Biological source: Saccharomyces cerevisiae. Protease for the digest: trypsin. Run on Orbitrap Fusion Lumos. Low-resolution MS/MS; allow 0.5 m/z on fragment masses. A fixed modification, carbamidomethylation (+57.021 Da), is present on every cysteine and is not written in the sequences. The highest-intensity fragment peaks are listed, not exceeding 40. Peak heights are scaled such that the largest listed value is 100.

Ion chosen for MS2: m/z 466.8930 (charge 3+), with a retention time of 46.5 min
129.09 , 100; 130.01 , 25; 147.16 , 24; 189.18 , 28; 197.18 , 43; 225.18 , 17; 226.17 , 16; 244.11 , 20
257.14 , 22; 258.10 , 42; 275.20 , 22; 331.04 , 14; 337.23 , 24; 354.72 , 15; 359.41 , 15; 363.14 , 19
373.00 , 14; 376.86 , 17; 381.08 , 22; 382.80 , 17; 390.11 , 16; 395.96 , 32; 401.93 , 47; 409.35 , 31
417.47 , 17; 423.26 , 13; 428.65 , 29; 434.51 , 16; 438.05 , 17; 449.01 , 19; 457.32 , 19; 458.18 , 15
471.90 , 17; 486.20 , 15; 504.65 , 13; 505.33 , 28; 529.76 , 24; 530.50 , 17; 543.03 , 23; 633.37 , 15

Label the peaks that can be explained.
y1 (147.16) | y2 (275.20) | y3 (390.11) | y5 (633.37) | y7^2+ (438.05) | y1-H2O (129.09) | b2-H2O (225.18) | y4 or b8^2+ (505.33) | precursor-H3PO4^3+ (434.51)

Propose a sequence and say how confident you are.
#1 EIS[Phospho]DIKKDDQK 99%

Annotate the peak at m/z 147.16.
The peak at m/z 147.16 is the ion y1, which here means the last residue (K), charge 1+.

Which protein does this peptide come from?
RNA polymerase II degradation factor 1 (DEF1, P35732), residues 271 to 281.

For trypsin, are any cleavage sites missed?
The count is 2, after K6 and K7.